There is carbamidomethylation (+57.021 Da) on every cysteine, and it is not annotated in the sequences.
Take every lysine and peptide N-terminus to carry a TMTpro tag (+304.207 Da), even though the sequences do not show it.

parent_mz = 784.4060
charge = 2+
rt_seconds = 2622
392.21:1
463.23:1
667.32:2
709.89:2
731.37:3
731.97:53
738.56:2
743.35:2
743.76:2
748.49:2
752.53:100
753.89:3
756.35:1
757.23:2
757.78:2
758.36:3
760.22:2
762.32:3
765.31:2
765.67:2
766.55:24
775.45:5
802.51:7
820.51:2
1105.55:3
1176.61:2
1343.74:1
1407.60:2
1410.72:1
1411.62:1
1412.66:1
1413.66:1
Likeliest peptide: SAPQM(ox)QEITSR (60%)
Precursor neutral mass: 1566.797 Da
Identified fragments: [(775.45, "prec-H2O++"), (1105.55, "y9")]

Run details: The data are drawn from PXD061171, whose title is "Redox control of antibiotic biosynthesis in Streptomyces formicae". The sample under study is from Streptomyces formicae. Conditions of this sample: material: whole-cell biomass; medium: SFM agar; time: 5 days growth. The protease used was trypsin. The mass spectrometer used was Orbitrap Eclipse, with CID as the fragmentation method. Fragment m/z values are accurate only to about 0.5.